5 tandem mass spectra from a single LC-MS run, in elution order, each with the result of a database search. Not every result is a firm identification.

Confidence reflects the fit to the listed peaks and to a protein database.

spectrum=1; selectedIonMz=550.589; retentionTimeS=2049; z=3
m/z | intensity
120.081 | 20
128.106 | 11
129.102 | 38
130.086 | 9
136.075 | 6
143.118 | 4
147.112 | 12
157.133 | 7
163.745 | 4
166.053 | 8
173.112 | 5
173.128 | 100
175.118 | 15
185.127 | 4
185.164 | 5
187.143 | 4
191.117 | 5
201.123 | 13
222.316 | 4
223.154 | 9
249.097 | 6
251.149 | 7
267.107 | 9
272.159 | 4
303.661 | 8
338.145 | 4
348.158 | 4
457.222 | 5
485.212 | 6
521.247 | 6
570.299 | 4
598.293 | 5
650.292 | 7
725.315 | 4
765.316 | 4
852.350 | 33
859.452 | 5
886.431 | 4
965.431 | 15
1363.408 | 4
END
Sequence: TVFAEHISDEC(+57.02)K(+58.01)R (0.75)
Ions assigned: 120.081 = imm. F | 173.128 = a2 | 175.118 = y1 | 201.123 = b2 | 223.154 = internal HI-CO | 249.097 = internal EH-H2O | 251.149 = internal HI | 267.107 = internal EH | 338.145 = internal AEH | 485.212 = internal FAEH | 521.247 = y3 | 650.292 = y4 | 725.315 = y11++ | 765.316 = y5 | 852.350 = y6 | 965.431 = y7

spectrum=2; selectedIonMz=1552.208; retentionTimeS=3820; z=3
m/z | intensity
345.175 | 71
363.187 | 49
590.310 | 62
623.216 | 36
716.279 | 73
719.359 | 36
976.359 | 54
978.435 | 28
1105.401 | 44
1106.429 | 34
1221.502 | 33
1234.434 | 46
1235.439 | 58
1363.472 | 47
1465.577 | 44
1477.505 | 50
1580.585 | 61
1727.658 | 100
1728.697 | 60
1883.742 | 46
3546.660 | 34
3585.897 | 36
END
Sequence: GREEEDMEEEENDDDDDDDDEEDGVFDDEDEEEENIESK isolated at M+1 (0.80); alternatively GREEEDMEEEEN(+0.98)DDDDDDDDEEDGVFDDEDEEEENIESK (0.10)
Deamidation and a 13C precursor both add about 1 Da.
Ions assigned for the leading candidate: 345.175 = y3-H2O | 363.187 = y3 | 590.310 = y5 | 716.279 = b6 | 719.359 = y6 | 976.359 = b8 | 1105.401 = b9 | 1221.502 = y10 | 1234.434 = b10 | 1235.439 = y21-NH3++ | 1363.472 = b11 | 1465.577 = y12 | 1477.505 = b12 | 1580.585 = y13 | 1727.658 = y14 | 1883.742 = y16

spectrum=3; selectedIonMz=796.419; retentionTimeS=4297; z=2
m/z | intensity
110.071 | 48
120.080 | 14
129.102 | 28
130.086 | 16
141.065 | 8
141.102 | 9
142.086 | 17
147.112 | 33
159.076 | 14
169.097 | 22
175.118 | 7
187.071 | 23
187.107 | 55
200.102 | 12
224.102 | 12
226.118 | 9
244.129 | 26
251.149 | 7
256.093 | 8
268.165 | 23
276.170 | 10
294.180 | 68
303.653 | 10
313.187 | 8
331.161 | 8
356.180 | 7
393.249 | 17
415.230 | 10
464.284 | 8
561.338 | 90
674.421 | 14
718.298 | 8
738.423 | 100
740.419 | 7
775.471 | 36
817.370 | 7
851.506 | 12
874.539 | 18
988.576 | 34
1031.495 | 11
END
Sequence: GESSGK(+58.01)NVTLPAVFK (0.70)
Ions assigned: 120.080 = imm. F | 129.102 = y1-H2O | 130.086 = y1-NH3 | 141.102 = internal PA-CO | 147.112 = y1 | 159.076 = a2 | 169.097 = internal PA | 187.071 = b2 | 244.129 = internal GK(+58.01) | 256.093 = b3-H2O | 268.165 = internal PAV | 276.170 = y2-H2O | 294.180 = y2 | 331.161 = internal SGK(+58.01) | 393.249 = y3 | 415.230 = internal PAVF | 464.284 = y4 | 561.338 = y5 | 674.421 = y6 | 718.298 = b7 | 775.471 = y7 | 817.370 = b8 | 874.539 = y8 | 988.576 = y9 | 1031.495 = b10

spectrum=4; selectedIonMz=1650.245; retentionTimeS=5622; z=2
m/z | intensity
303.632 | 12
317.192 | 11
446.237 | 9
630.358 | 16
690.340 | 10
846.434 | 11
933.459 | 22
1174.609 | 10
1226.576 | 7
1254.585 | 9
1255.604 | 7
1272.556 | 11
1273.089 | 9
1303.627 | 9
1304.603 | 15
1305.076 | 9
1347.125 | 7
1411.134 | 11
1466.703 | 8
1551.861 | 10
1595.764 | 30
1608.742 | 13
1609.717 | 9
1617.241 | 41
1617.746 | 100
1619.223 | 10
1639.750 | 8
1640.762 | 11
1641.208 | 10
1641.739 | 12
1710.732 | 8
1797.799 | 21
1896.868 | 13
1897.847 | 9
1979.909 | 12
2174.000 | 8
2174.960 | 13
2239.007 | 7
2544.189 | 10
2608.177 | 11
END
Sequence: AKVDEFPLC(+57.02)GHM(+15.99)VSDEYEQLSSEALEAAR isolated at M+2 (0.90)
Modified residues: carbamidomethylation on C9 and oxidation on M12; Bonds covered: 13 of 28; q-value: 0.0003; Order not fixed by the main ion series: A1-F6, P7-H11, S14-D15, Q19-L20, S22-E23, A24-L25, A27-R29
Ions assigned: 317.192 = y3 | 446.237 = y4 | 630.358 = y6 | 690.340 = b6 | 846.434 = y8 | 933.459 = y9 | 1174.609 = y11 | 1254.585 = b11 | 1303.627 = y12 | 1304.603 = y23++ | 1466.703 = y13 | 1595.764 = y14 | 1617.241 = p-CH4SO++ | 1617.746 = p-CH4SO++ M+1 | 1640.762 = p-NH3++ | 1797.799 = y16 | 1896.868 = y17 | 1979.909 = y18-CH4SO | 2174.000 = y20-CH4SO | 2608.177 = y23

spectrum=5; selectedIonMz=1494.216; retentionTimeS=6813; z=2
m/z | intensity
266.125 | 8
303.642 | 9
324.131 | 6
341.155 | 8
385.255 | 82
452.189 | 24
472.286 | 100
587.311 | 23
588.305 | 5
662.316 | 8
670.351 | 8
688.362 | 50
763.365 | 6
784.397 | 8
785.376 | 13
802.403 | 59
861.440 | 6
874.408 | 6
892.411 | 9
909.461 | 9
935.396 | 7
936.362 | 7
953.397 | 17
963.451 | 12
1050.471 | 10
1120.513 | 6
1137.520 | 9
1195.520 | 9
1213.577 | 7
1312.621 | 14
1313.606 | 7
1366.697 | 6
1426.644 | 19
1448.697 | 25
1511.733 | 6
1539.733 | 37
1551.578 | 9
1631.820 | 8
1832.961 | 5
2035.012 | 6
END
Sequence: ADHQPLTEASYVNLPTIALC(+47.98)NTDSPLR (0.90)
Modified residues: trioxidation on C20; Bonds covered: 17 of 26; Order not fixed by the main ion series: A1-H3, P5-L6, Y11-V12, P15-I17, A18-L19, P25-R27
Ions assigned: 266.125 = internal HQ | 324.131 = b3 | 385.255 = y3 | 452.189 = b4 | 472.286 = y4 | 587.311 = y5 | 662.316 = b6 | 670.351 = y6-H2O | 688.362 = y6 | 763.365 = b7 | 784.397 = y7-H2O | 785.376 = y7-NH3 | 802.403 = y7 | 874.408 = b8-H2O | 892.411 = b8 | 935.396 = y8-H2O | 936.362 = y8-NH3 | 953.397 = y8 | 963.451 = b9 | 1050.471 = b10 | 1137.520 = y10 | 1195.520 = b11-H2O | 1312.621 = b12 | 1426.644 = b13 | 1448.697 = y13 | 1511.733 = a14 | 1539.733 = b14 | 2035.012 = b19

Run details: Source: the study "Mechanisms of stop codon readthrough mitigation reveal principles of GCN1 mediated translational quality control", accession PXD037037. Organisms in this study: Caenorhabditis elegans and Homo sapiens. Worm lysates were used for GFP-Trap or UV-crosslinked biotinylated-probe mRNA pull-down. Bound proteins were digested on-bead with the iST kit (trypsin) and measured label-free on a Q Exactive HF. Protein digestion was performed with trypsin. The instrument in this experiment was Q Exactive HF; ions were fragmented by HCD.